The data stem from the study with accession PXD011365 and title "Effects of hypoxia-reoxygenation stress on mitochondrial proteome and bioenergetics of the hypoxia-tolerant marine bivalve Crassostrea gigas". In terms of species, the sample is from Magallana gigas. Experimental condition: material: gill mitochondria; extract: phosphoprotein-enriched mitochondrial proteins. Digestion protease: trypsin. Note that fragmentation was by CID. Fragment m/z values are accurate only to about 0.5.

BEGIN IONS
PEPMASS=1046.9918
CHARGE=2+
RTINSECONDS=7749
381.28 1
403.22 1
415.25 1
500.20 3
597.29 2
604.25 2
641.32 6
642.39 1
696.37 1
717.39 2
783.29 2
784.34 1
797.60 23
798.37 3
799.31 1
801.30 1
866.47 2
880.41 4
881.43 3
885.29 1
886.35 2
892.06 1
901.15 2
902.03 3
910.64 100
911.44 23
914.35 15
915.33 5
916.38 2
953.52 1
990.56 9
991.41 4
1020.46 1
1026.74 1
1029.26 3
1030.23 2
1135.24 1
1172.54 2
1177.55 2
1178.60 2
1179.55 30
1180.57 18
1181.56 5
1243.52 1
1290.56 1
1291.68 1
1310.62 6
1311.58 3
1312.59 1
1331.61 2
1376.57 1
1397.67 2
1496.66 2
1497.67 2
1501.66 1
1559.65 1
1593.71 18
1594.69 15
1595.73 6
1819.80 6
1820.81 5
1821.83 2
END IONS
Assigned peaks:
500.20 b4
696.37 y6
783.29 b6
784.34 b6 isotope
797.60 y14^2+
866.47 y8
910.64 y16^2+
914.35 b7
915.33 b7 isotope
990.56 y17^2+
1179.55 y11
1180.57 y11 isotope
1310.62 y12
1311.58 y12 isotope
1593.71 y14
1594.69 y14 isotope
1819.80 y16
1820.81 y16 isotope
Proposed peptide: IC[Carbamidomethyl]PEPWMPESGLVTDSFK
Reliability: 0.99
Modified residues: carbamidomethylation on C2
Theoretical neutral mass: 2091.9645 Da
Error: +2.1 ppm
Explained intensity: 71%
Cleavages seen: 7 of 17
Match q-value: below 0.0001
Residues the ladder does not order: P3-E4, P5-W6, P8-S10, G11-L12, V13-K18